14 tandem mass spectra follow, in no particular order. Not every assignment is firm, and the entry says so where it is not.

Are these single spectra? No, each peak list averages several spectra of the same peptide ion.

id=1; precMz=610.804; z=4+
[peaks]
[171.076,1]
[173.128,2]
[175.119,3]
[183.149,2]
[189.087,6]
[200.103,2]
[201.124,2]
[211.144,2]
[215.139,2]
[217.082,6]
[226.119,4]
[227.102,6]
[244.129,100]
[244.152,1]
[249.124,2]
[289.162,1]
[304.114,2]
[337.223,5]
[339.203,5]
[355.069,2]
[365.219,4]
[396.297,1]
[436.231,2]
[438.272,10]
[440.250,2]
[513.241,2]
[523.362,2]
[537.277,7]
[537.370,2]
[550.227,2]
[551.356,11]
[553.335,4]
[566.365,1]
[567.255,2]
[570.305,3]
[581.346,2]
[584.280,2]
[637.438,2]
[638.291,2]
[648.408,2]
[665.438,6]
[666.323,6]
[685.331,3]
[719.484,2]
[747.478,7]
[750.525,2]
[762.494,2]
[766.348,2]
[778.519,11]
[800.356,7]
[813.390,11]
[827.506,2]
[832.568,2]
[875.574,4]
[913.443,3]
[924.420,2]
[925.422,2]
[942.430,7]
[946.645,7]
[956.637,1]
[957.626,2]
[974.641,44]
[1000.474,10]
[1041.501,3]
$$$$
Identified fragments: y1 175.119, y2 289.162, y3 436.231, y4 537.277, y5 666.323, y6 813.390, y7 942.430, y8 1041.501, y7-H2O 924.420, b5-CH4SO 553.335, y7-H2O M+1 925.422
Candidate: M[Oxidation]LLDKNGNNLAAQVEFETFNR
Certainty: probable, 90%
Modified residues: oxidation on M1
Cleavages seen: 8 of 20
Residues the ladder does not order: M1-Q13

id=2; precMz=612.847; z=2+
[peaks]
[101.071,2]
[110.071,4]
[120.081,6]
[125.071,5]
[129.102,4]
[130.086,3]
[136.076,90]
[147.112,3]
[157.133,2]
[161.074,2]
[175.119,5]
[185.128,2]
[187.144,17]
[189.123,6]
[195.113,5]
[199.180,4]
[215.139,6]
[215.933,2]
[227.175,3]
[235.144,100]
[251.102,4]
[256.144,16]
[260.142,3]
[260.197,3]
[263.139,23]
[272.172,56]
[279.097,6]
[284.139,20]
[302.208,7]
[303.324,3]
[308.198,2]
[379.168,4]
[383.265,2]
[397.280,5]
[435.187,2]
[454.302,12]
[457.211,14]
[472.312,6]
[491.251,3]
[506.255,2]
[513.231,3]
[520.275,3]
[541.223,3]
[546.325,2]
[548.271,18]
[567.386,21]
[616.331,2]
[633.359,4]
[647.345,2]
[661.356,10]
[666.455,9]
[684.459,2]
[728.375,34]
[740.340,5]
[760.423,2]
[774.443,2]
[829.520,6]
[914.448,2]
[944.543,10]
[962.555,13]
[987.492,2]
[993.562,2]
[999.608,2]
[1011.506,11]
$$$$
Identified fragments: y1 189.123, y2 302.208, y4 472.312, y6 684.459, y8 962.555, b2 263.139, b4 541.223, y3-H2O 397.280, y4-H2O 454.302, y8-H2O 944.543, a2 235.144, a4 513.231, internal IL-CO 199.180, internal IL 227.175, internal DY-CO 251.102, internal DY 279.097, internal VLGI 383.265, internal DYVL 491.251, imm Y 136.076
Candidate: YVDYVLGILK[Acetyl]
Certainty: confident, 99%
Modified residues: acetylation on K10
Cleavages seen: 5 of 9
Residues the ladder does not order: Y1-V2, D3-Y4, V5-L6, G7-I8

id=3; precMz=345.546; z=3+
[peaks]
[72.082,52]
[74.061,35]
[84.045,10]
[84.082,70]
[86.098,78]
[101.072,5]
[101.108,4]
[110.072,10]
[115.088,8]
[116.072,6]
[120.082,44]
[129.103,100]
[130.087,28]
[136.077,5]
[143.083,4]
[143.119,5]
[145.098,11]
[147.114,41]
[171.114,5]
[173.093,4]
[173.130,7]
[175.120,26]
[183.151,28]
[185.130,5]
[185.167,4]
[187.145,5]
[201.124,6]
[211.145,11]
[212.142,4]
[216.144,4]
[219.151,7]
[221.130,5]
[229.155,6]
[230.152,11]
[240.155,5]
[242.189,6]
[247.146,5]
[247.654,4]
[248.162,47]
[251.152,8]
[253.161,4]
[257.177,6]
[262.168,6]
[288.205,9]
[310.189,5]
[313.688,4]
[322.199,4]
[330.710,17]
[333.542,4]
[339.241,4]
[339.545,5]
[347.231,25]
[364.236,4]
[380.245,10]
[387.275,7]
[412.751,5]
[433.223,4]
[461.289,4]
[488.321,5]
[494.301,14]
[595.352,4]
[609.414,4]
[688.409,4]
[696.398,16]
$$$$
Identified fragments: y1 147.114, y1++ 74.061, y2 248.162, y3 347.231, y4 494.301, y4++ 247.654, y5 595.352, y6 696.398, y7++ 412.751, b2 211.145, b3 339.241, b6 688.409, y1-H2O 129.103, y1-NH3 130.087, y2-H2O 230.152, y2-NH3++ 116.072, b5-H2O++ 262.168, a2 183.151, precursor-H2O+++ 339.545, internal VT-CO 173.130, internal VT 201.124, internal FV-CO 219.151, internal IK 242.189, internal FV 247.146, imm V 72.082, imm K-NH3 84.082, imm L/I 86.098, imm K 101.108, imm F 120.082
Candidate: PIKTTFVTK
Certainty: confident, 99%
Modified residues: none
Cleavages seen: 7 of 8
Residues the ladder does not order: P1-I2

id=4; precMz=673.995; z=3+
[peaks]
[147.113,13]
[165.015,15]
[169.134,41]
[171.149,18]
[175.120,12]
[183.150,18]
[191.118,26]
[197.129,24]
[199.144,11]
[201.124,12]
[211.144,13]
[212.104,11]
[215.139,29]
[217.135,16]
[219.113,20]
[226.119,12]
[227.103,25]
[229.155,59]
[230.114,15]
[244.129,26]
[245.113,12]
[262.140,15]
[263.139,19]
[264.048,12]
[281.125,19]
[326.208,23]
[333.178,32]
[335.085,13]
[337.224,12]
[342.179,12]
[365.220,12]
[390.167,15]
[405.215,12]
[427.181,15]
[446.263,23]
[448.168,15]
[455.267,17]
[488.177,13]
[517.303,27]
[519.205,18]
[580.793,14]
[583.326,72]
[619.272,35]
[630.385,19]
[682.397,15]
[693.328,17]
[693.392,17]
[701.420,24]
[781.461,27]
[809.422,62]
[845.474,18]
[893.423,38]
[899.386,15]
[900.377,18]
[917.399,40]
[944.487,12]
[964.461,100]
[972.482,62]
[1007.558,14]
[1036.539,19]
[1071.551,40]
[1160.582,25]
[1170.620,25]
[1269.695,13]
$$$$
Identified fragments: y1 147.113, y2 262.140, y3 333.178, y4 446.263, y5 517.303, y6 630.385, y7 701.420, b2 219.113, b6 619.272, b9 917.399, y2-H2O 244.129, y2-NH3 245.113, b5-H2O 488.177, b9-H2O 899.386, b9-NH3 900.377, a2 191.118
Candidate: FAGDDLPSNPVAC[Dioxidation]ALAIADK
Certainty: confident, 99%
Modified residues: dioxidation on C13
Cleavages seen: 10 of 19
Residues the ladder does not order: F1-A2, G3-L6, P7-N9, P10-C13

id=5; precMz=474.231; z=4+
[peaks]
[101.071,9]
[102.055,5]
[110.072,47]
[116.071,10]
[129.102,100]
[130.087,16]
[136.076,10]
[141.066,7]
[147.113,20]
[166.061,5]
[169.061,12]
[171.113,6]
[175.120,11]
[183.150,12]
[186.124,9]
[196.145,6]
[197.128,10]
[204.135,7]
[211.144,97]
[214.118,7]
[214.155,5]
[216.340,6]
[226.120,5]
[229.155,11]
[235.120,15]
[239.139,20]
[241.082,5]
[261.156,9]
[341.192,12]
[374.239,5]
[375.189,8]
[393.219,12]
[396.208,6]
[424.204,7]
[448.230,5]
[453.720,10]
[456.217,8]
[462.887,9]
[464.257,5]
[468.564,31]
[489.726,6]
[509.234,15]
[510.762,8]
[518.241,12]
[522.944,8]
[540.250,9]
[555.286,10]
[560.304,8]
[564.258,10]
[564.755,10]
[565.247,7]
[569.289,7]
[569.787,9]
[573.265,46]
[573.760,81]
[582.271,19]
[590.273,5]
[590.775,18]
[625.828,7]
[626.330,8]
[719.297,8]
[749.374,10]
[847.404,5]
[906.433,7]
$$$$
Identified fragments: y1 147.113, y2 261.156, y3 374.239, y6++ 396.208, y7 906.433, y7++ 453.720, y8++ 518.241, y9++ 582.271, y1-H2O 129.102, y1-NH3 130.087, y8-H2O++ 509.234, y9-H2O++ 573.265, y9-NH3++ 573.760, imm Q 101.071, imm E 102.055, imm Y 136.076
Candidate: [Succinyl]-YPRTLQEDC[Carbamidomethyl]EKLNK
Certainty: confident, 99%
Modified residues: succinylation on the N-terminus and carbamidomethylation on C9
Cleavages seen: 7 of 13
Residues the ladder does not order: Y1-L5, C9-K11

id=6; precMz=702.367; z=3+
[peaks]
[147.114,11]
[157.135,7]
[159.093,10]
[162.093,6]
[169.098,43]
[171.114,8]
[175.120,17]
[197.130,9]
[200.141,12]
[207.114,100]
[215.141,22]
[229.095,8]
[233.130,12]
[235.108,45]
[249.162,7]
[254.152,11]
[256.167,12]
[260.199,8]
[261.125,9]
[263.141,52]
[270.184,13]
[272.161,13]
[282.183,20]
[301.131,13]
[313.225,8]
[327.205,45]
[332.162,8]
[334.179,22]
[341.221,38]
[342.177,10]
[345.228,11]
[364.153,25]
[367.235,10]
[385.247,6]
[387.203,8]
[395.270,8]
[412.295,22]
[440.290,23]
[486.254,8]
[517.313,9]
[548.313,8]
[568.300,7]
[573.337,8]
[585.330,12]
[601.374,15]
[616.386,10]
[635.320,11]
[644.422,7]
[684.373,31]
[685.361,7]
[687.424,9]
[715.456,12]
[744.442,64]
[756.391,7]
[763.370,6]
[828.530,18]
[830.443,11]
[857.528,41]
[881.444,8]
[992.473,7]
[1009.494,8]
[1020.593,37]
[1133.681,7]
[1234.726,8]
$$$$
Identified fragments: y1 147.114, y5 548.313, y8 881.444, y9 1009.494, b6 756.391, y9-NH3 992.473
Candidate: LDK[Carbamyl]DQLIAGVQDAFADKSK
Certainty: possible, 55%
Next best: [Carbamyl]-LDKDQLIAGVQDAFADKSK [unlikely, 35%]

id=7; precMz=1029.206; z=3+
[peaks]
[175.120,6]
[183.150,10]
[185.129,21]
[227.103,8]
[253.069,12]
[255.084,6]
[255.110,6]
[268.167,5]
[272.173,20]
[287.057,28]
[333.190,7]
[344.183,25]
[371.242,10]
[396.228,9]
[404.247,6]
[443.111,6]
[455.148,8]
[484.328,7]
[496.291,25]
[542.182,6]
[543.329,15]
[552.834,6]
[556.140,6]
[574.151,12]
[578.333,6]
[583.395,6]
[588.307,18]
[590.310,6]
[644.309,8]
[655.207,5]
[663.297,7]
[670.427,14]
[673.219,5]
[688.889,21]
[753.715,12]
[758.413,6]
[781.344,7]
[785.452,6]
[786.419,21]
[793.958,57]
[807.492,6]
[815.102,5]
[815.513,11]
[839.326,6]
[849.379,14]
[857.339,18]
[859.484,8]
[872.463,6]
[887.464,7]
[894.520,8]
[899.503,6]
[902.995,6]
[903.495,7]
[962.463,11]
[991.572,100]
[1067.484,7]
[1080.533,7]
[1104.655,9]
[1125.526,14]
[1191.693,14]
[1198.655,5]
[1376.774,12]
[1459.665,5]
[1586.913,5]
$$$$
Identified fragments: y1 175.120, y2 272.173, y3 371.242, y4 484.328, y5 583.395, y6 670.427, y7 807.492, y7++ 404.247, y8 894.520, y9 991.572, y9++ 496.291, y10 1104.655, y10++ 552.834, y11 1191.693, y13 1376.774, y13++ 688.889, y15 1586.913, y15++ 793.958, y16++ 859.484, y17++ 902.995, y15-NH3++ 785.452, internal LA 185.129, internal PIG 268.167, internal PIGQ 396.228, y17++ M+1 903.495
Candidate: TVATDGHRLAVC[Carbamidomethyl]SMPIGQSLPSHSVIVPR
Certainty: confident, 99%
Modified residues: carbamidomethylation on C12
Cleavages seen: 15 of 28
Residues the ladder does not order: T1-C12, P15-I16, G17-Q18

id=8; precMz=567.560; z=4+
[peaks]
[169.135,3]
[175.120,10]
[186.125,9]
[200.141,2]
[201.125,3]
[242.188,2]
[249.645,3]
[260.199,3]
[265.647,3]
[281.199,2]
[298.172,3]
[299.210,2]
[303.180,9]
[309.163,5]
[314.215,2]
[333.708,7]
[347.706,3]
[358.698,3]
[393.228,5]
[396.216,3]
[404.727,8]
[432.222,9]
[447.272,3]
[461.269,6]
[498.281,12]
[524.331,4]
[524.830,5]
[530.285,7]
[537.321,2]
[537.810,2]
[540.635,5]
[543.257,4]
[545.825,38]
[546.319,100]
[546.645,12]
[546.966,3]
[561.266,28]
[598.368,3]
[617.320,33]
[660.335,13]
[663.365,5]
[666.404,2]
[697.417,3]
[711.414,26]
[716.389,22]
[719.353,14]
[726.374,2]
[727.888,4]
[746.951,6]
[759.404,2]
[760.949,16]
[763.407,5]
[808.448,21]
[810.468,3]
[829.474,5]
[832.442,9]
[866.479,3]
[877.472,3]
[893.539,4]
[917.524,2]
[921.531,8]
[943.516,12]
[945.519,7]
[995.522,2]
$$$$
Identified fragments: y1 175.120, y3 393.228, y4 530.285, y4++ 265.647, y5 617.320, y5++ 309.163, y6 716.389, y6++ 358.698, y7 829.474, y8 943.516, internal NVRQ 498.281
Candidate: LTQC[Carbamidomethyl]KNVRQPVNIVSHFAR
Certainty: probable, 90%
Modified residues: carbamidomethylation on C4
Cleavages seen: 7 of 18
Residues the ladder does not order: L1-V11, F17-A18

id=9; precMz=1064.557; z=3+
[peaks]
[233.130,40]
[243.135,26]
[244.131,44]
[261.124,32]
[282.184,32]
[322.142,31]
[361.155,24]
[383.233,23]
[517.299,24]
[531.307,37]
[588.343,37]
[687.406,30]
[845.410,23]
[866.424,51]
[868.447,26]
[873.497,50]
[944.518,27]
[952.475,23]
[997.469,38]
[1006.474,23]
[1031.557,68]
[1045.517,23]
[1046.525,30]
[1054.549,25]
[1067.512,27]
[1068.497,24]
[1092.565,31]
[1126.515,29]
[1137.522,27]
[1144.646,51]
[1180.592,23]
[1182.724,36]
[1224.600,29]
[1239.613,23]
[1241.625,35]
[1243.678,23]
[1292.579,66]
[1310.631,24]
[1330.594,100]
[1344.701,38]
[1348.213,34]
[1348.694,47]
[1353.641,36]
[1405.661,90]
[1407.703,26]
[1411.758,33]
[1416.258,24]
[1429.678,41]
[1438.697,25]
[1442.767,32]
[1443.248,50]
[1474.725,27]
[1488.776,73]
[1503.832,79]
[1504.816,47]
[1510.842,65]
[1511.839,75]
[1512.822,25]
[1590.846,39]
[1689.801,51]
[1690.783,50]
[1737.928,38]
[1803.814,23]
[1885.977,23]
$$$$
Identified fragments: y4 517.299, y5 588.343, y6 687.406, y7 873.497, y8 944.518, y9 1031.557, y10 1144.646, y13 1503.832, y14 1590.846, y15 1737.928, y23++ 1348.213, y26++ 1488.776, internal PAI 282.184, internal PAIT 383.233, y23++ M+1 1348.694, y13 M+1 1504.816
Candidate: SKPAITLWSDAHFFSPYVLSAWVALQEK
Certainty: probable, 90%
Modified residues: none
Cleavages seen: 12 of 27
Residues the ladder does not order: S1-K2, P3-I5, T6-F13, P16-V18, L25-K28

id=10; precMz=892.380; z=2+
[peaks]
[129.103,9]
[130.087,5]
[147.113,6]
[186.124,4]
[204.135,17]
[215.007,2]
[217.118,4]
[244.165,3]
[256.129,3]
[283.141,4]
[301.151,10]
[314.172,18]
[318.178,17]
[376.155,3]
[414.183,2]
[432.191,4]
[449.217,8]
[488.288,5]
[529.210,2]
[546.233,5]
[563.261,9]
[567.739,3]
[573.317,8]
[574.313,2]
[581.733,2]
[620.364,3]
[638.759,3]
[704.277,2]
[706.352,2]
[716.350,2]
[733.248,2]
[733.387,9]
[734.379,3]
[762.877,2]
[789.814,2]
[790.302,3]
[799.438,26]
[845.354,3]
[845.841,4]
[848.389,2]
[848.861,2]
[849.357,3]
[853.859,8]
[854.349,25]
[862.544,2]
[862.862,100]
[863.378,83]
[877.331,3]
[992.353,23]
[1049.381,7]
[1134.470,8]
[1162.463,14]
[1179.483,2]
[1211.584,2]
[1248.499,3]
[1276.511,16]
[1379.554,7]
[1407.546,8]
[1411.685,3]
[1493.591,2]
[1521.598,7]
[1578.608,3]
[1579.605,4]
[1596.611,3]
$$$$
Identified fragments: y1 147.113, y2 204.135, y3 318.178, y4 449.217, y5 563.261, y8 848.389, y16++ 848.861, y1-H2O 129.103, y1-NH3 130.087, y2-H2O 186.124, y3-NH3 301.151, y4-NH3 432.191, y5-NH3 546.233, y7-NH3 716.350, y16++ M+1 849.357
Candidate: SC[Carbamidomethyl]REGVCGSDGLNMNGK
Certainty: confident, 99%
Modified residues: carbamidomethylation on C2
Cleavages seen: 7 of 16
Residues the ladder does not order: C2-S9, D10-L12

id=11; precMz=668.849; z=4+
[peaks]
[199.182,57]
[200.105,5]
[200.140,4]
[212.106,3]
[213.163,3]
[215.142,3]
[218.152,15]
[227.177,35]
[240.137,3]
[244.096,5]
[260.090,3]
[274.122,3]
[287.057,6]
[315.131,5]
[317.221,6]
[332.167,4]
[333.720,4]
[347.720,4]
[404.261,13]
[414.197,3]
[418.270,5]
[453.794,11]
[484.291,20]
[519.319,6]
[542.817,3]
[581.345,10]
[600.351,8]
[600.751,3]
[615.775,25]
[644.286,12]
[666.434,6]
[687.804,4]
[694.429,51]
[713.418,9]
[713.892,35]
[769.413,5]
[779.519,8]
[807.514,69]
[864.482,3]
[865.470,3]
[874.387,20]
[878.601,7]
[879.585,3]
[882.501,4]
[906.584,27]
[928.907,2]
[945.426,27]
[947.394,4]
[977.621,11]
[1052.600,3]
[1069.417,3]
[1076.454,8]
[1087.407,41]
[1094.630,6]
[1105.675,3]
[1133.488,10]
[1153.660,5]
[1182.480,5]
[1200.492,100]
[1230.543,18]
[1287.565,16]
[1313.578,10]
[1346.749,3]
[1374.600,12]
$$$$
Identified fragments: y2 218.152, y3 317.221, y4 418.270, y5 519.319, b4 484.291, b5 581.345, b6 694.429, b6++ 347.720, b7 807.514, b7++ 404.261, b8 906.584, b8++ 453.794, b9 977.621, b10 1105.675, y2-H2O 200.140, b13-H2O 1346.749, a6 666.434, a7 779.519, a8 878.601, internal GPG 212.106, internal DGS 260.090, internal AQD 315.131, internal VAQD 414.197
Candidate: VRIDPIIVAQDGSLSGPGM[Oxidation]AC[Carbamidomethyl]TTVAK
Certainty: probable, 90%
Modified residues: oxidation on M19 and carbamidomethylation on C21
Cleavages seen: 11 of 25
Residues the ladder does not order: V1-D4, D11-C21, A25-K26

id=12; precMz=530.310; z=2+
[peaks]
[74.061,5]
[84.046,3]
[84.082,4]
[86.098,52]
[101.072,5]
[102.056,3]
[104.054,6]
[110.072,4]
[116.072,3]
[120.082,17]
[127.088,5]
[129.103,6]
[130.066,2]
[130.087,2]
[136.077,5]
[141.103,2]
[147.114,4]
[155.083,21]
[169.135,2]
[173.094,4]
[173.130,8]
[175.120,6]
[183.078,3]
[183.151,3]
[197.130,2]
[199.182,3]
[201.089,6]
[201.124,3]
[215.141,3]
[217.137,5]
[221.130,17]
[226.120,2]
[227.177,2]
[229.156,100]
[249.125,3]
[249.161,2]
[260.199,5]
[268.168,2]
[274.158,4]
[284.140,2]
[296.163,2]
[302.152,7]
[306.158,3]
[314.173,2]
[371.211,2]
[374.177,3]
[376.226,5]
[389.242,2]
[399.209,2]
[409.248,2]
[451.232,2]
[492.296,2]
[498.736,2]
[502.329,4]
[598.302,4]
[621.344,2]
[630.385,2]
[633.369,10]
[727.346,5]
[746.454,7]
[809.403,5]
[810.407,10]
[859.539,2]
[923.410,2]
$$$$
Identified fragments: y1 147.114, y2 260.199, y3 389.242, y4 502.329, y5 633.369, y6 746.454, y7 859.539, b2 201.089, b3 314.173, y1-H2O 129.103, y1-NH3 130.087, b2-H2O 183.078, b3-H2O 296.163, b4-H2O 409.248, a1 102.056, a2 173.094, internal MLE 374.177, imm E-H2O 84.046, imm K-NH3 84.082, imm L/I 86.098, imm M 104.054
Candidate: EAIIMLELK
Certainty: likely, 65%
Next best: EALIMLEIK [unlikely, 35%]

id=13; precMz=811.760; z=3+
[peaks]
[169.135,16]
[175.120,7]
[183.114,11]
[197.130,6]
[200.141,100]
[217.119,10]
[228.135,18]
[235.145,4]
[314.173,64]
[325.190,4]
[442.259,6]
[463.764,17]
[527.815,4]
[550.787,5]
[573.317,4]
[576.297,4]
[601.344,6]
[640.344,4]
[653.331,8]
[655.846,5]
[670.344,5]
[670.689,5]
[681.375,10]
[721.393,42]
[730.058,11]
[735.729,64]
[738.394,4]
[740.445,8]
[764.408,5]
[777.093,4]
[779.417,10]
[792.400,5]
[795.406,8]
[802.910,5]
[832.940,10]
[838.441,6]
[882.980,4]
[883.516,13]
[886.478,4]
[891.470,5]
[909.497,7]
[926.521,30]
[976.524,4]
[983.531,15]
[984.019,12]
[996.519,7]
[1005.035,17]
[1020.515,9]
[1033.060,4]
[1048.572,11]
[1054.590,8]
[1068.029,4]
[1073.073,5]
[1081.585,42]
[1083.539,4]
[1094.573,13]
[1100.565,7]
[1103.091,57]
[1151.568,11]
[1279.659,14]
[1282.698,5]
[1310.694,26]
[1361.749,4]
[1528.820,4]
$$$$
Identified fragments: y1 175.120, y6 601.344, y9 883.516, y9++ 442.259, y14 1528.820, y16++ 882.980, b2 228.135, b3 325.190, b21++ 1094.573, y19-H2O++ 996.519, a2 200.141
Candidate: NIPVGSTVHNVEMK[Carboxy]PGKGGQLAR
Certainty: probable, 90%
Modified residues: carboxylation on K14
Cleavages seen: 8 of 22
Residues the ladder does not order: N1-I2, V4-T7, V8-H9, N10-K14, P15-K17, G18-L21

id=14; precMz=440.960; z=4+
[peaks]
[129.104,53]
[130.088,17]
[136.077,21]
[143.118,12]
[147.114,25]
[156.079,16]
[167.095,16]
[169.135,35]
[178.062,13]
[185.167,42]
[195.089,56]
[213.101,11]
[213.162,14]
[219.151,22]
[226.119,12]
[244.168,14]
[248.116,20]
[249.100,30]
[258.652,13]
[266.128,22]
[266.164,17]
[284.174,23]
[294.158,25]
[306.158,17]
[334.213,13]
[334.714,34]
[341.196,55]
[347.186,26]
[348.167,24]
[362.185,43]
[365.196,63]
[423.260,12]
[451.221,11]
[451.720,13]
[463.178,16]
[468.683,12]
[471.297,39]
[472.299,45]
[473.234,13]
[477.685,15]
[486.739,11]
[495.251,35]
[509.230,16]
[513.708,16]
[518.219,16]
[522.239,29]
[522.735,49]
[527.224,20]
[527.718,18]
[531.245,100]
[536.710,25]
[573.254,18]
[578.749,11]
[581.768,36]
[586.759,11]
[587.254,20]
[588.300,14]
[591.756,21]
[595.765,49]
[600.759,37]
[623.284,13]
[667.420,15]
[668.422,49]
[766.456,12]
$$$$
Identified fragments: y1 147.114, y2 284.174, y3 341.196, y8++ 477.685, y9++ 527.224, y10++ 600.759, b2 266.128, b3 365.196, b9++ 531.245, b10++ 595.765, y1-H2O 129.104, y1-NH3 130.088, y2-H2O 266.164, y8-H2O++ 468.683, y9-H2O++ 518.219, y10-H2O++ 591.756, b2-H2O 248.116, b2-NH3 249.100, b3-H2O 347.186, b3-NH3 348.167, b9-H2O++ 522.239, b9-NH3++ 522.735, b10-H2O++ 586.759, b10-NH3++ 587.254, internal GH-CO 167.095, internal GH 195.089, internal VGH 294.158, y9++ M+1 527.718
Candidate: QHVPVFVTDEMVGHK with a potassium ion in place of a proton (+37.956 Da); the site is not settled
Certainty: confident, 99%

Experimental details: The sample was prepared from Escherichia coli. Precursor fragmentation: HCD.